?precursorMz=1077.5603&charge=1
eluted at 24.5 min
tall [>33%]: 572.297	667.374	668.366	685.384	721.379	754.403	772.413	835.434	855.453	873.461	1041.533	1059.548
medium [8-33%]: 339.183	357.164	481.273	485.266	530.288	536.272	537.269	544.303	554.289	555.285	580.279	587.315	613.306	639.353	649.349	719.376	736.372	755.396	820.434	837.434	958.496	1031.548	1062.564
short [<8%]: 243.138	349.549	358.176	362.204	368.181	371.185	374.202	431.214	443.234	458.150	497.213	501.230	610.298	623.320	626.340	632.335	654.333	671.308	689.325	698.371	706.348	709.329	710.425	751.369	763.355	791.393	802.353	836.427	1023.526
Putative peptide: ELNKSLSTW
Posterior probability: 99%
Next best: none
Modified residues: none
Elemental formula: C48H76N12O16
Theoretical neutral mass: 1076.5502 Da
Precursor error: +2.6 ppm
Explained intensity: 64%
Source protein: Zinc finger MYM-type protein 3 (ZMYM3, Q14202)
Protein's organism: Homo sapiens
Explained peaks:
667.374: b6-H2O
1059.548: precursor-H2O
685.384: b6
873.461: b8
772.413: b7
572.297: b5
835.434: y7
721.379: y6
855.453: b8-H2O
668.366: b6-NH3
754.403: b7-H2O
485.266: b4
554.289: b5-H2O
555.285: b5-H2O iso1
544.303: a5
755.396: b7-NH3
836.427: y7 iso1

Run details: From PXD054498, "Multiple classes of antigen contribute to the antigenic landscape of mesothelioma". Sample from Homo sapiens. Sample conditions: material: pleural effusion cells; clinical group: epithelioid malignant pleural mesothelioma; extract: HLA class I peptides (W6/32 immunoprecipitation). Was there a digestion step? No, the peptides were measured without protease treatment. Run on Bruker Daltonics timsTOF series.